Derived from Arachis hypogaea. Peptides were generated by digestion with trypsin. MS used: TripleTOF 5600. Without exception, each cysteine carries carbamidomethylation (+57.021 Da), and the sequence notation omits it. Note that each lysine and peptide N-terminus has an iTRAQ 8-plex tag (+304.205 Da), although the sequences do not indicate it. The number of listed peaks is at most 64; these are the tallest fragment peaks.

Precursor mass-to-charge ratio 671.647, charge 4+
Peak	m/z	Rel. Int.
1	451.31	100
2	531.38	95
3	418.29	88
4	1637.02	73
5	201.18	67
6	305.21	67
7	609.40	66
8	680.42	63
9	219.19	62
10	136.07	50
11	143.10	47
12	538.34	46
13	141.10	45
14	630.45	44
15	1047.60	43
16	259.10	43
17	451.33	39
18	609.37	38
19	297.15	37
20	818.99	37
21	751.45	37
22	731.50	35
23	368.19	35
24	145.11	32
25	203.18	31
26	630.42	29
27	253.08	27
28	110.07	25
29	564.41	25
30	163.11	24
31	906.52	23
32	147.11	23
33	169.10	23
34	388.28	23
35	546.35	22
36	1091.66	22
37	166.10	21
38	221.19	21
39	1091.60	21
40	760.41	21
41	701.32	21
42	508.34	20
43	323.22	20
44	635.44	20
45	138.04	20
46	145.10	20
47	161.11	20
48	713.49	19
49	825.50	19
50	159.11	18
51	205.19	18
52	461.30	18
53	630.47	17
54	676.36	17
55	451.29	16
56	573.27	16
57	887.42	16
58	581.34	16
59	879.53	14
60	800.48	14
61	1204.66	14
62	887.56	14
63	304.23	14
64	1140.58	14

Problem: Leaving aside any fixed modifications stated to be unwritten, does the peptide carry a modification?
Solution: None.

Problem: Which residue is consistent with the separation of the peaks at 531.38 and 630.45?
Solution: A difference of 99.07 is observed; it matches valine (V), residue mass 99.07.

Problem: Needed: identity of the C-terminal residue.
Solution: Lysine (K)

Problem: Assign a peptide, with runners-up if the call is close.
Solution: LLVTSSEGIKPAQAAASK (0.99)

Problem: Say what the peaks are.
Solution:
297.15: internal PAQ
305.21: tag ion
368.19: internal PAQA
418.29: b1
451.31: y1
531.38: b2
538.34: y2
609.40: y3
630.45: b3
680.42: y4
713.49: b4-H2O
731.50: b4
751.45: y5
818.99: b10²⁺
825.50: y11²⁺
879.53: y6
887.56: b6-H2O
1047.60: y8
1637.02: b10

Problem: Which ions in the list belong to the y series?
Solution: y1, y2, y3, y4, y5, y6, y8 and y11.